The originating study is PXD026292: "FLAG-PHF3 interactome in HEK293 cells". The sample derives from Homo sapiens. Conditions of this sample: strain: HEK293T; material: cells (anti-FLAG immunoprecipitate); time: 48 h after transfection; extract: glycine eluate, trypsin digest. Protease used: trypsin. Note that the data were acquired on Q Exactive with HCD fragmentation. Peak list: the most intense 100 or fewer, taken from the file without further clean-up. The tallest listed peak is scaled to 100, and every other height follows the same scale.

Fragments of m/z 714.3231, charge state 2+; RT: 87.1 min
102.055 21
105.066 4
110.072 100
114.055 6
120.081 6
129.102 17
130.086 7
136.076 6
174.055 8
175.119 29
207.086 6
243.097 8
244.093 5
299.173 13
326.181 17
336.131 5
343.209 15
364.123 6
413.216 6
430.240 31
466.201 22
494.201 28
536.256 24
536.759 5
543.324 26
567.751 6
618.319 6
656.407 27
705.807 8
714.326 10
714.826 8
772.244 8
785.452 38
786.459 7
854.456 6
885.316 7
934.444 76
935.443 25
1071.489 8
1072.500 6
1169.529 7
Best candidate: [Acetyl]-AENHC[Methylthio]ELLSPAR [99%]
Modifications: acetylation on the N-terminus and methylthio (MMTS) blocking on C5
Share of listed intensity explained: 83%
Bonds covered: 10 of 11
Measured neutral mass: 1426.632 Da
Order not fixed by the main ion series: P10-A11
What each peak is: 175.119 = y1, 343.209 = y3, 430.240 = y4, 543.324 = y5, 656.407 = y6, 785.452 = y7, 934.444 = y8, 536.256 = y9^2, 114.055 = b1, 243.097 = b2, 494.201 = b4, 772.244 = b6, 885.316 = b7, 326.181 = y3-NH3, 413.216 = y4-NH3, 466.201 = a4, 705.807 = precursor-NH3^2, 714.326 = precursor^2, 244.093 = int(EN), 102.055 = E immonium, 110.072 = H immonium, 536.759 = y9^2+i, 714.826 = precursor^2+i, 786.459 = y7+i, 935.443 = y8+i